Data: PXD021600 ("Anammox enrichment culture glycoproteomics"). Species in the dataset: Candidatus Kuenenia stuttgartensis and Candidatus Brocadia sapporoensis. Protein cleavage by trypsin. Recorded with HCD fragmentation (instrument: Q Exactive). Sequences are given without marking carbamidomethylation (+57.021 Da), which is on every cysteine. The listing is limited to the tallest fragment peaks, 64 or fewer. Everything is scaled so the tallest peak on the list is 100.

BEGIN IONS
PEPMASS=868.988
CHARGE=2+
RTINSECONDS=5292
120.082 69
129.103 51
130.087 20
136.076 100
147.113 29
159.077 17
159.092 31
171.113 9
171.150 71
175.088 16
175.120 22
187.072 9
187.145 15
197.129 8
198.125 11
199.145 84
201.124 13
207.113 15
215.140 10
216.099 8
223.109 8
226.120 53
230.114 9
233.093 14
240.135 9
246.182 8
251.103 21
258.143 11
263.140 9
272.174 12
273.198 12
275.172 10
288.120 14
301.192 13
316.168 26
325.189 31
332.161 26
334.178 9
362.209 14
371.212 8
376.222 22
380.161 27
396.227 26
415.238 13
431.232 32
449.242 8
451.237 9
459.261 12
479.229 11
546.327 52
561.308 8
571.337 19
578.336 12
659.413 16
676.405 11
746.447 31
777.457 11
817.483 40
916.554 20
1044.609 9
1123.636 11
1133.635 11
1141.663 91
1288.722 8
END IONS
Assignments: 120.082 imm F, 129.103 y1-H2O, 130.087 y1-NH3, 136.076 imm Y, 147.113 y1, 159.077 int. AS, 171.113 int. VA, 171.150 a2, 187.145 int. LT-CO, 197.129 int. LT-H2O, 198.125 int. PQ-CO, 199.145 b2, 201.124 int. SI, 215.140 int. LT, 223.109 int. YS-CO, 226.120 int. PQ, 230.114 int. TQ, 233.093 int. YS-H2O, 251.103 int. YS, 258.143 y2-NH3, 263.140 int. VY, 275.172 y2, 325.189 int. PQV, 332.161 int. SFP, 362.209 b3, 376.222 y3, 396.227 int. PQVA, 431.232 b4-H2O, 449.242 b4, 546.327 y5, 571.337 y11^2, 659.413 y6, 746.447 y7, 817.483 y8, 916.554 y9, 1044.609 y10, 1141.663 y11, 1288.722 y12
Best match: VVYSFPQVASIGLTQK 0.99
PTMs: none | Calculated mass: 1735.9509 Da | Intensity explained: 76% | Bonds covered: 13 of 15 | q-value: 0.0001 | Stretches of unproven order: G12-L13